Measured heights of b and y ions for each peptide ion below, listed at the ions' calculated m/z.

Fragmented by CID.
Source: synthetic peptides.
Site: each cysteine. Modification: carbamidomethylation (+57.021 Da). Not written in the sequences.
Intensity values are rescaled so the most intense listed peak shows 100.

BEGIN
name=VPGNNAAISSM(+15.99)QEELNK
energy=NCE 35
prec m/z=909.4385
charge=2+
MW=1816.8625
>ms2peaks
254.150 <1%> (b_3),
261.156 <2%> (y_2),
368.193 <2%> (b_4),
374.240 <6%> (y_3),
482.236 <4%> (b_5),
503.282 <11%> (y_4),
541.245 <1%> (y_9++),
553.273 <7%> (b_6),
597.787 <1%> (y_10++),
624.310 <12%> (b_7),
632.325 <6%> (y_5),
633.306 <1%> (y_11++),
668.824 <1%> (y_12++),
737.394 <35%> (b_8),
760.384 <7%> (y_6),
782.867 <1%> (y_14++),
811.378 <3%> (y_15++),
824.426 <5%> (b_9),
859.904 <79%> (y_16++),
911.458 <1%> (b_10),
994.451 <24%> (y_8),
1058.494 <5%> (b_11),
1081.483 <100%> (y_9),
1186.552 <4%> (b_12),
1194.567 <43%> (y_10),
1265.604 <38%> (y_11),
1315.595 <10%> (b_13),
1336.641 <12%> (y_12),
1444.637 <9%> (b_14),
1450.684 <8%> (y_13),
1557.721 <11%> (b_15),
1564.727 <1%> (y_14),
1621.749 <8%> (y_15),
1671.764 <4%> (b_16),
1718.801 <1%> (y_16)
END

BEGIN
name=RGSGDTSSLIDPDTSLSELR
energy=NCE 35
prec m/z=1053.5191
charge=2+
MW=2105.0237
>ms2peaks
358.183 <1%> (b_4),
417.246 <1%> (y_3),
473.210 <8%> (b_5),
504.278 <1%> (y_4),
545.262 <1%> (b_11++),
574.258 <1%> (b_6),
593.789 <1%> (b_12++),
617.362 <1%> (y_5),
623.320 <1%> (y_11++),
651.302 <1%> (b_13++),
661.290 <1%> (b_7),
704.394 <1%> (y_6),
723.378 <1%> (y_13++),
745.342 <1%> (b_15++),
748.322 <1%> (b_8),
801.884 <1%> (b_16++),
805.441 <28%> (y_7),
817.418 <1%> (y_15++),
845.400 <1%> (b_17++),
861.406 <1%> (b_9),
903.442 <1%> (y_17++),
920.468 <1%> (y_8),
966.463 <1%> (b_19++),
974.490 <4%> (b_10),
975.469 <2%> (y_19++),
1017.521 <99%> (y_9),
1089.517 <100%> (b_11),
1132.548 <1%> (y_10),
1186.570 <1%> (b_12),
1245.632 <1%> (y_11),
1301.597 <14%> (b_13),
1358.716 <1%> (y_12),
1402.645 <1%> (b_14),
1445.748 <1%> (y_13),
1489.677 <1%> (b_15),
1532.780 <1%> (y_14),
1602.761 <1%> (b_16),
1633.828 <8%> (y_15),
1689.793 <1%> (b_17),
1748.855 <1%> (y_16),
1805.876 <1%> (y_17),
1818.835 <2%> (b_18),
1892.908 <1%> (y_18),
1931.919 <1%> (b_19),
1949.930 <1%> (y_19)
END

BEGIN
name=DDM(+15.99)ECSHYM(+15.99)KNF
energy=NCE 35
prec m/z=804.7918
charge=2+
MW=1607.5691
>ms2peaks
231.061 <1%> (b_2),
280.129 <6%> (y_2),
378.097 <4%> (b_3),
408.224 <11%> (y_3),
446.134 <1%> (b_7++),
507.139 <6%> (b_4),
551.726 <2%> (y_8++),
555.260 <12%> (y_4),
601.183 <5%> (b_9++),
616.247 <4%> (y_9++),
665.231 <20%> (b_10++),
667.170 <8%> (b_5),
689.765 <81%> (y_10++),
718.323 <19%> (y_5),
722.252 <100%> (b_11++),
747.278 <42%> (y_11++),
754.202 <4%> (b_6),
855.382 <11%> (y_6),
891.261 <18%> (b_7),
942.414 <11%> (y_7),
1054.324 <24%> (b_8),
1102.444 <10%> (y_8),
1201.359 <36%> (b_9),
1231.487 <4%> (y_9),
1329.454 <14%> (b_10),
1378.522 <1%> (y_10)
END